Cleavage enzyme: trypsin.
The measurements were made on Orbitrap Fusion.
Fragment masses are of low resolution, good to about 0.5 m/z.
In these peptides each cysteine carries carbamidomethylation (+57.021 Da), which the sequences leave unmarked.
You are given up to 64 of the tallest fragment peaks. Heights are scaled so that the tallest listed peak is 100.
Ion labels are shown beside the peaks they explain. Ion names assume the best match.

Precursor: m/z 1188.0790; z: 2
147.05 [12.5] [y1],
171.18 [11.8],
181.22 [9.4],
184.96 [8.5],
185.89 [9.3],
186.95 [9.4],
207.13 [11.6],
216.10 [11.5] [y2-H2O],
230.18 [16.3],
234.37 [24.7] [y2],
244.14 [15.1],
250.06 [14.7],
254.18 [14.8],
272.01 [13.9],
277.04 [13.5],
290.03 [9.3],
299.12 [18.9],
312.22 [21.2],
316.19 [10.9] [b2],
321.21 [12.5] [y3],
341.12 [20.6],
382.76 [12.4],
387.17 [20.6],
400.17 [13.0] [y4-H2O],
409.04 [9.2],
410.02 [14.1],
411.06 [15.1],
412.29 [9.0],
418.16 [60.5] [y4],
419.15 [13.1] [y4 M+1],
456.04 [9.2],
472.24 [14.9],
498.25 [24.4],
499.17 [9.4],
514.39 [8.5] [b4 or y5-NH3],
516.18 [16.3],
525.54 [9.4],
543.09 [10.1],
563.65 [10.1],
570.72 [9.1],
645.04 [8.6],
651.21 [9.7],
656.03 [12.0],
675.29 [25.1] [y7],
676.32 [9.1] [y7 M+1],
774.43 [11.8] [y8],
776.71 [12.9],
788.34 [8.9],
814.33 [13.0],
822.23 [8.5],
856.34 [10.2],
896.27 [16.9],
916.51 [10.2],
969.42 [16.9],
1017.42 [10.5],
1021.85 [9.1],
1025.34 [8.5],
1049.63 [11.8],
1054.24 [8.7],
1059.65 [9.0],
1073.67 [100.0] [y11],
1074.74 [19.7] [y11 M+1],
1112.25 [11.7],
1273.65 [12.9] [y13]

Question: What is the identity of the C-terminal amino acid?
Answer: Residue: lysine (K).

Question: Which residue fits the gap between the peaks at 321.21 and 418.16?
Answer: With a residue mass of 97.05, proline (P) matches the gap of 96.95.

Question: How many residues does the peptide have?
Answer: Length: 23 residues.

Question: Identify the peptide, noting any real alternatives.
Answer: WEPTMGEPSSSIPTTVGSLPSSK (0.99)

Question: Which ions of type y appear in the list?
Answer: y1, y2, y3, y4, y7, y8, y11 and y13.

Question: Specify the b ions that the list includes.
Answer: b2.

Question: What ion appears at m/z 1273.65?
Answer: mz=1273.65; ion=y13; description=the last 13 residues (SIPTTVGSLPSSK), charge 1+